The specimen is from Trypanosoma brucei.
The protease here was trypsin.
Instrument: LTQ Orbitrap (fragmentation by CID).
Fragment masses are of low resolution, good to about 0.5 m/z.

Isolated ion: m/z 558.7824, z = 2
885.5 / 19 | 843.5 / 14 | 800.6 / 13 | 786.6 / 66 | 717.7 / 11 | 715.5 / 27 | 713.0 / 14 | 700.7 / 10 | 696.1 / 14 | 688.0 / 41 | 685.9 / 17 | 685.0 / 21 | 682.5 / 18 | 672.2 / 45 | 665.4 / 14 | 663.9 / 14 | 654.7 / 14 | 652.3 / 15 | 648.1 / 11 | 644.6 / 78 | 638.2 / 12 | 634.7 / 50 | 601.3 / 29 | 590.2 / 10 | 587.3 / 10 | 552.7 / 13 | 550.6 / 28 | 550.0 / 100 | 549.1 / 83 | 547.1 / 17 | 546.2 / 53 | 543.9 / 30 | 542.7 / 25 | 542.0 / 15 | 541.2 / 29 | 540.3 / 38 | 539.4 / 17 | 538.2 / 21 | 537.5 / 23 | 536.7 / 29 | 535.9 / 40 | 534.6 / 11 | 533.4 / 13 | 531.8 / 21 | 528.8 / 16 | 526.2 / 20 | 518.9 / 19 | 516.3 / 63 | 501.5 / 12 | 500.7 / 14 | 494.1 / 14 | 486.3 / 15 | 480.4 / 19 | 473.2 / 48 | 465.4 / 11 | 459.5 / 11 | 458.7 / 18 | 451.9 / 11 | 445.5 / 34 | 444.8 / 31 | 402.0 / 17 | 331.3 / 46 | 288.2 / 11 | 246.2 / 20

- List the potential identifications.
  C[+57.0215]AVAAGAAGAAAR
Chance of being right: 0.99

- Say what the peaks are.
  [(246.2, "y2+"), (331.3, "b3+"), (402.0, "b4+"), (445.5, "y5+"), (473.2, "b5+"), (516.3, "y6+"), (550.0, "precursor-H2O++"), (587.3, "y7+"), (601.3, "b7+"), (644.6, "y8+"), (672.2, "b8+"), (715.5, "y9+"), (786.6, "y10+"), (800.6, "b10+"), (885.5, "y11+")]

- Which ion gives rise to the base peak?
  m/z 550.0 corresponds to precursor-H2O++, i.e. the whole peptide after loss of water.

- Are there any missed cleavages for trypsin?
  No, none.

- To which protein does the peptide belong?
  Uncharacterized protein (Tb11.01.4470, Q382R8), residues 401 to 413.

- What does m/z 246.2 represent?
  That's y2+ at m/z 246.2, in other words the last 2 residues (AR), charge 1+.